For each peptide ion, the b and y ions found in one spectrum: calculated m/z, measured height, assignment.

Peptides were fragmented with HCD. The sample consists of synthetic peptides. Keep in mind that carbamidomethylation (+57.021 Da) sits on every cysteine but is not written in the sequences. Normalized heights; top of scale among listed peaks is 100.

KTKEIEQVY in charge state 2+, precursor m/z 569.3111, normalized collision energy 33
182.081 ... 93% = y1 | 230.150 ... 11% = b2 | 281.150 ... 37% = y2 | 358.245 ... 8% = b3 | 365.211 ... 11% = b6^2+
429.240 ... 34% = b7^2+ | 478.774 ... 14% = b8^2+ | 487.287 ... 9% = b4 | 600.372 ... 23% = b5 | 729.414 ... 32% = b6
857.473 ... 100% = b7 | 956.541 ... 33% = b8 | 1009.520 ... 6% = y8

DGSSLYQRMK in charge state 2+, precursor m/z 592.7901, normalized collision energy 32
147.113 ... 30% = y1 | 173.056 ... 22% = b2 | 260.088 ... 20% = b3 | 278.153 ... 6% = y2 | 347.120 ... 9% = b4
363.192 ... 7% = y5^2+ | 419.734 ... 9% = y6^2+ | 434.254 ... 15% = y3 | 460.204 ... 5% = b5 | 463.250 ... 23% = y7^2+
506.766 ... 22% = y8^2+ | 535.277 ... 46% = y9^2+ | 562.313 ... 42% = y4 | 623.267 ... 1% = b6 | 725.376 ... 100% = y5
838.460 ... 35% = y6 | 907.427 ... 9% = b8 | 925.492 ... 31% = y7 | 1012.524 ... 6% = y8 | 1038.467 ... 6% = b9
1069.546 ... 1% = y9

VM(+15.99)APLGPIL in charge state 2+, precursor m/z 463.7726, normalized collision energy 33
132.102 ... 20% = y1 | 245.186 ... 7% = y2 | 247.111 ... 7% = b2 | 318.148 ... 11% = b3 | 585.307 ... 100% = b6
795.443 ... 3% = b8